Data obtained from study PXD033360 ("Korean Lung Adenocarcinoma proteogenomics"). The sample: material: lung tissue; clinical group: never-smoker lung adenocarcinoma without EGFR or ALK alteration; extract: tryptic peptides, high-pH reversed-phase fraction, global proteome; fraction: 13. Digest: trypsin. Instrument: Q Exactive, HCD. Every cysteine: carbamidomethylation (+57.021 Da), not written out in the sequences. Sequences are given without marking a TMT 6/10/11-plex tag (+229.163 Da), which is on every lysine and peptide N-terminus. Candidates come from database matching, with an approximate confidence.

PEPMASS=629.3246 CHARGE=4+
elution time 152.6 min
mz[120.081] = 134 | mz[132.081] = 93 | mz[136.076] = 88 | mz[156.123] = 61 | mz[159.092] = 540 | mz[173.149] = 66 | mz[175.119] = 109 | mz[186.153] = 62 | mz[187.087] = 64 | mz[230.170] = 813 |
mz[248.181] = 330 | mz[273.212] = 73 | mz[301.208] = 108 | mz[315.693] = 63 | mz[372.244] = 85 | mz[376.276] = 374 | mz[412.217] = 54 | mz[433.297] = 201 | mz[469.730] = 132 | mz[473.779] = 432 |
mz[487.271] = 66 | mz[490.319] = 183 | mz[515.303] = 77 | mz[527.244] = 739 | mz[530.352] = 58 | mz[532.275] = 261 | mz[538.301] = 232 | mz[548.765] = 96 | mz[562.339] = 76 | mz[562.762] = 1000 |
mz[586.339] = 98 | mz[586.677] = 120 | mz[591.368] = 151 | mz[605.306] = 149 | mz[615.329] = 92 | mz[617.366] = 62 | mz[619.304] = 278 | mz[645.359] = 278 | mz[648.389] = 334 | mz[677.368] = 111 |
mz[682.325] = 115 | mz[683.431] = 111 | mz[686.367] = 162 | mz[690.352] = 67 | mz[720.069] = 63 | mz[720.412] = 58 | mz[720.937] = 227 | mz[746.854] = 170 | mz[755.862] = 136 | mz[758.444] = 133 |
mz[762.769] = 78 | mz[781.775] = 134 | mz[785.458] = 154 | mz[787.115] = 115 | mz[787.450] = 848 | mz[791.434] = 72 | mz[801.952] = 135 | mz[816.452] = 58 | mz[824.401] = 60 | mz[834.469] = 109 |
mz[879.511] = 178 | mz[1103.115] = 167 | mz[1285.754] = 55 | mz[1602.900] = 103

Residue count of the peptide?
A total of 18 residues.

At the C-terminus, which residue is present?
K, that is, lysine.

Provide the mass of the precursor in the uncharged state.
2513.269 Da, the result of (m/z minus 1.00728) times 4.

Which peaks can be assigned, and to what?
376.276 [y1] | 490.319 [y2] | 591.368 [y3] | 648.389 [y4] | 834.469 [y5] | 487.271 [b2] | 615.329 [b3] | 686.367 [b4] | 412.217 [b5²⁺] | 469.730 [b6²⁺] | 527.244 [b7²⁺] | 562.762 [b8²⁺] | 619.304 [b9²⁺] | 755.862 [b11²⁺] | 315.693 [y4-H2O²⁺] | 816.452 [y5-H2O] | 746.854 [b11-H2O²⁺] | 159.092 [immonium W] | 230.170 [tag ion]

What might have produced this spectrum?
1. QEQAHDDAIWSVAWGTNK | secure, 99%

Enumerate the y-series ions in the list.
y1, y2, y3, y4 and y5.

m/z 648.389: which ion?
m/z 648.389 is assigned as y4, that is, the last 4 residues (GTNK), charge 1+.